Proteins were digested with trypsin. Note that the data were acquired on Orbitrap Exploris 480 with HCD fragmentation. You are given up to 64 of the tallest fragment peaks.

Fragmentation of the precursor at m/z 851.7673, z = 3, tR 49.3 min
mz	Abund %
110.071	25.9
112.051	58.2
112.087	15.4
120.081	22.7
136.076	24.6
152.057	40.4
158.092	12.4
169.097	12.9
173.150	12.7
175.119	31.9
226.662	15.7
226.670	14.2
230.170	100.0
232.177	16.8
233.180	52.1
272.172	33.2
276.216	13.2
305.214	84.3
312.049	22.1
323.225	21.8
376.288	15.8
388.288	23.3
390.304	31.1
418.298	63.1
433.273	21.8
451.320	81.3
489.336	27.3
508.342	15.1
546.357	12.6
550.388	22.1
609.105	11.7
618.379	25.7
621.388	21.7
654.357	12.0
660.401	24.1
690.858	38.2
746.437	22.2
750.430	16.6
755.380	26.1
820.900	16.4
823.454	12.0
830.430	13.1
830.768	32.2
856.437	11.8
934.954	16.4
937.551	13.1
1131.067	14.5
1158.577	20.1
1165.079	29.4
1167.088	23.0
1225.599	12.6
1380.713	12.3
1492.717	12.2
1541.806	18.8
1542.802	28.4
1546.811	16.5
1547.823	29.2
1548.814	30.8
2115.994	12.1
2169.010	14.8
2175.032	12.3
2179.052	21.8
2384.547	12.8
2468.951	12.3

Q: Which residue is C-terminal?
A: Lysine (K)

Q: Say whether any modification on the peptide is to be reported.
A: Yes, it is modified: a TMTpro tag on the N-terminus, oxidation on M15 and a TMTpro tag on K16.

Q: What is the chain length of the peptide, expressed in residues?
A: Peptide length = 16 residues.

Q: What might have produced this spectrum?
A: (+304.21)-LAEQAERYDEMVESM(+15.99)K(+304.21)
Conf.: 98%

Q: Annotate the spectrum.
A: y1 (451.320) | b1 (418.298) | b2 (489.336) | b3 (618.379) | b4 (746.437) | b9 (1380.713) | b9++ (690.858) | b10++ (755.380) | b11++ (820.900) | b13++ (934.954) | y3-CH4SO (621.388) | y4-CH4SO (750.430) | b10-NH3 (1492.717) | a1 (390.304) | prec-CH4SO+++ (830.430) | imm R-NH3 (112.087) | imm Y (136.076) | cleaved tag (305.214) | prec-CH4SO+++ iso1 (830.768)

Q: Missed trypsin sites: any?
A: Yes: after R7 (1 in all).